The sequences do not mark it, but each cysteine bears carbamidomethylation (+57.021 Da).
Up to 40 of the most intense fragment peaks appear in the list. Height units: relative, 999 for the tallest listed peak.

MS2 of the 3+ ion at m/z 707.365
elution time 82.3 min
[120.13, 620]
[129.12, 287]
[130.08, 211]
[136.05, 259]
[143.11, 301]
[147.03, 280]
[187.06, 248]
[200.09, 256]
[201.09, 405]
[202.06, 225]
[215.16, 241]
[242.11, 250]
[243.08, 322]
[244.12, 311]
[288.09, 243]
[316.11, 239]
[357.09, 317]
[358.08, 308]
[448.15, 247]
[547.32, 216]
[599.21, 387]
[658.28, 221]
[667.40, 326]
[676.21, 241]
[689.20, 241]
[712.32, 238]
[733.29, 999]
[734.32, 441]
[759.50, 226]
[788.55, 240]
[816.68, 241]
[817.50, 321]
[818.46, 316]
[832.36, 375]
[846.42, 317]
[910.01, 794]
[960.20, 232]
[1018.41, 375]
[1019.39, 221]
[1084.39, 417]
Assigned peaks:
y1	147.03
y4	448.15
y5	547.32
y6	676.21
y7	733.29
y8	832.36
y10	1018.41
b2	243.08
b5	599.21
b6	712.32
y6-H2O	658.28
b9-H2O	1084.39
immonium F	120.13
y7 iso1	734.32
y10 iso1	1019.39
Ranking:
- LEDIQIQDFGEVGEVSITK, probability 99%
Calculated mass: 2119.0685 Da
Source protein: Heat shock protein 60 (A0A913XXE1)
Location: 344-362
Protein's organism: Exaiptasia diaphana
Neutral mass: 2119.073 Da

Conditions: Species sampled: Exaiptasia diaphana. The peptides result from digestion with trypsin. These are HCD spectra acquired on Orbitrap Fusion Lumos. Fragments were measured at unit resolution, so match them within 0.5 m/z.